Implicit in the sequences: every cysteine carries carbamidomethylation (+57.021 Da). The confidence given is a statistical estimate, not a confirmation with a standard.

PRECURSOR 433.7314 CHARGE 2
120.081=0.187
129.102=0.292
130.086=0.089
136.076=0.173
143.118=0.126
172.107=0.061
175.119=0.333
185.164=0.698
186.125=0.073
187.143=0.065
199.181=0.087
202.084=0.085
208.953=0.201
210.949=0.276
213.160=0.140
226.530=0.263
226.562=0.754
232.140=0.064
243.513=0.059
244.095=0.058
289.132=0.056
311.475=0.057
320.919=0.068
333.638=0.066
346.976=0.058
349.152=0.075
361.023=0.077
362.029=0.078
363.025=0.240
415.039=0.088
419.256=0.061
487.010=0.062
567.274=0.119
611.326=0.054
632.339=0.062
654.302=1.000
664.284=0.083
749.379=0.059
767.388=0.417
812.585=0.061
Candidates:
#1 VLSNFMR [95%]
Molecular formula: C38H63N11O10S
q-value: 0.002
Residues the ladder does not order: N4-M6
What each peak is: y5 654.30, a2 185.16, y6 767.39, y1 175.12, F immonium 120.08, b2 213.16, y4 567.27, int(SN) 202.08, int(SNF) 349.15, y6-H2O 749.38, y2-NH3 289.13

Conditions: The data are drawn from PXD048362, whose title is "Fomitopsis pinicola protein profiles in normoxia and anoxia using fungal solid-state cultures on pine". Taxon: Fomitopsis pinicola. The peptides come from proteins digested with trypsin. Measurements were performed with Orbitrap Exploris 480 as the instrument.